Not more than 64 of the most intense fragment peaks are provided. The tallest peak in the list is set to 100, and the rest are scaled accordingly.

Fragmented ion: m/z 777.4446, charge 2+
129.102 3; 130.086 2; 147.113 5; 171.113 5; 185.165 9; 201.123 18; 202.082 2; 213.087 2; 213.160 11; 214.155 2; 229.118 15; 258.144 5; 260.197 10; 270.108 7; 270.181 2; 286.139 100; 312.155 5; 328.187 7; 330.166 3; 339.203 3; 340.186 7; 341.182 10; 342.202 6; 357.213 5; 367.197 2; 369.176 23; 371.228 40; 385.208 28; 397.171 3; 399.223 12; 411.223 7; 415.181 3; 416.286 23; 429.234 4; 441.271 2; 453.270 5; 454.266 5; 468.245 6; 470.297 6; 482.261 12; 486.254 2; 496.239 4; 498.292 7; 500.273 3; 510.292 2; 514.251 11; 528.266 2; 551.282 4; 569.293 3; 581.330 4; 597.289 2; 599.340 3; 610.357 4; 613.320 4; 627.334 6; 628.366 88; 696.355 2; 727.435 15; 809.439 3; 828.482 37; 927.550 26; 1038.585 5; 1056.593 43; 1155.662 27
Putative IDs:
1. IGDIVEVTVPDGVIK, 99%
Monoisotopic mass: 1552.8712 Da
Precursor error: +2.2 ppm
Order taken from the database: I1-G2, P10-D11, G12-V13
What each peak is:
129.102 3 <y1-H2O>; 130.086 2 <y1-NH3>; 147.113 5 <y1>; 171.113 5 <b2>; 185.165 9 <int IV-CO>; 201.123 18 <int VT>; 202.082 2 <n/a>; 213.087 2 <int PD>; 213.160 11 <int IV>; 214.155 2 <n/a>; 229.118 15 <int DI>; 258.144 5 <a3>; 260.197 10 <y2>; 270.108 7 <int PDG>; 270.181 2 <int GVI>; 286.139 100 <b3>; 312.155 5 <int VPD>; 328.187 7 <int DIV>; 330.166 3 <int EVT>; 339.203 3 <n/a>; 340.186 7 <n/a>; 341.182 10 <n/a>; 342.202 6 <int IVE>; 357.213 5 <n/a>; 367.197 2 <n/a>; 369.176 23 <int VPDG>; 371.228 40 <a4>; 385.208 28 <int GDIV>; 397.171 3 <n/a>; 399.223 12 <b4>; 411.223 7 <n/a>; 415.181 3 <n/a>; 416.286 23 <y4>; 429.234 4 <int VEVT>; 441.271 2 <int IVEV>; 453.270 5 <n/a>; 454.266 5 <n/a>; 468.245 6 <n/a>; 470.297 6 <a5>; 482.261 12 <int PDGVI>; 486.254 2 <n/a>; 496.239 4 <n/a>; 498.292 7 <b5>; 500.273 3 <n/a>; 510.292 2 <n/a>; 514.251 11 <n/a>; 528.266 2 <n/a>; 551.282 4 <n/a>; 569.293 3 <n/a>; 581.330 4 <n/a>; 597.289 2 <n/a>; 599.340 3 <a6>; 610.357 4 <y6-H2O>; 613.320 4 <n/a>; 627.334 6 <b6>; 628.366 88 <y6>; 696.355 2 <n/a>; 727.435 15 <y7>; 809.439 3 <b8-H2O>; 828.482 37 <y8>; 927.550 26 <y9>; 1038.585 5 <y10-H2O>; 1056.593 43 <y10>; 1155.662 27 <y11>

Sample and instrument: Sample conditions: organism: SEM1b microbial consortium (Ruminiclostridium thermocellum, Coprothermobacter proteolyticus, Methanothermobacter thermautotrophicus and others); material: cells from culture; medium: spruce cellulose medium; time: 13 h. Digest: trypsin. The fragmentation method was HCD, and the measurements were made on Q Exactive.